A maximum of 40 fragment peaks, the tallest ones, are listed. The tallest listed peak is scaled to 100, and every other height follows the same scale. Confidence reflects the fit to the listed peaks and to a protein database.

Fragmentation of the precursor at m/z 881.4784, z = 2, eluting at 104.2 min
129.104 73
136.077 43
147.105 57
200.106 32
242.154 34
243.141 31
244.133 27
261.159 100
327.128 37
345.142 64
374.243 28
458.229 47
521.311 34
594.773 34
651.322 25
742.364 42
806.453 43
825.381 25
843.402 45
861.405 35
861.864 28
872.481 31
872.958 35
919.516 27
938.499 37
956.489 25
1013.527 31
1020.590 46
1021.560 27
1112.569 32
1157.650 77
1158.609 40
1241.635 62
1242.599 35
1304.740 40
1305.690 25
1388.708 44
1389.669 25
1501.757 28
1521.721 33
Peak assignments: [(261.159, "y2 +NK"), (374.243, "y3 +L"), (521.311, "y4 +F"), (806.453, "y7 +GVE"), (919.516, "y8 +I"), (1020.590, "y9 +T"), (1157.650, "y10 +H"), (345.142, "b3 +DTQ"), (458.229, "b4 +L"), (742.364, "b6 +FH"), (843.402, "b7 +T"), (956.489, "b8 +I"), (1013.527, "b9 +G"), (1112.569, "b10 +V"), (1241.635, "b11 +E"), (1388.708, "b12 +F"), (1501.757, "b13 +L"), (129.104, "y1-H2O"), (244.133, "y2-NH3"), (327.128, "b3-H2O"), (825.381, "b7-H2O"), (938.499, "b8-H2O"), (872.481, "parent-H2O^2+"), (872.958, "parent-NH3^2+"), (242.154, "int(QL)")]
Proposed peptides:
- DTQLFHTIGVEFLNK (prob. 99%)
Chemical formula: C81H124N20O24 | Mass error: +18.4 ppm | Matched intensity: 68% | Species: Homo sapiens | Precursor neutral mass: 1760.942 Da | Termini: one end was not made by the enzyme | Order not fixed by the main ion series: D1-Q3, N14-K15

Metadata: This one is from Homo sapiens. Experimental condition: strain: HK-2; material: cells. Enzymatic digestion was performed using trypsin. The fragmentation method was HCD, and the measurements were made on Q Exactive.